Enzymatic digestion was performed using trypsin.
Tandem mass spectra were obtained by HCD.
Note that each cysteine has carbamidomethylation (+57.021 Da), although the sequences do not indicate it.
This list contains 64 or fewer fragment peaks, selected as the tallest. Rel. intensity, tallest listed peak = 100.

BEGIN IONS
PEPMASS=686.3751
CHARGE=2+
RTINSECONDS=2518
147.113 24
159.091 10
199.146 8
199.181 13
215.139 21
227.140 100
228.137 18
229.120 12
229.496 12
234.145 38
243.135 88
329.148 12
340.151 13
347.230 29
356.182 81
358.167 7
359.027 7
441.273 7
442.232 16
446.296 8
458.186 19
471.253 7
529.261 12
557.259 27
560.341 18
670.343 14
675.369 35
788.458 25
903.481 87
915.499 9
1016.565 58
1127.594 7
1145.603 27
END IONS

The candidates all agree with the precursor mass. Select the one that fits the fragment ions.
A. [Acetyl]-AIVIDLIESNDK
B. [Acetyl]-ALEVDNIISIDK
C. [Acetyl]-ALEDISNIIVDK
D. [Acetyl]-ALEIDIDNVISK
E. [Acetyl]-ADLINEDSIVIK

Choice D ([Acetyl]-ALEIDIDNVISK). Ion types: b and y; matched: 3 for A, 5 for B, 6 for C, 12 for D and 1 for E.

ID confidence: very strong
Matched peaks: 147.113 (y1) | 199.146 (a2) | 215.139 (internal LE-CO) | 227.140 (b2) | 229.120 (internal ID) | 234.145 (y2) | 243.135 (internal LE) | 329.148 (internal DNV) | 347.230 (y3) | 356.182 (b3) | 442.232 (internal IDNV) | 446.296 (y4) | 458.186 (internal DIDN) | 560.341 (y5) | 675.369 (y6) | 788.458 (y7) | 903.481 (y8) | 1016.565 (y9) | 1127.594 (y10-H2O) | 1145.603 (y10)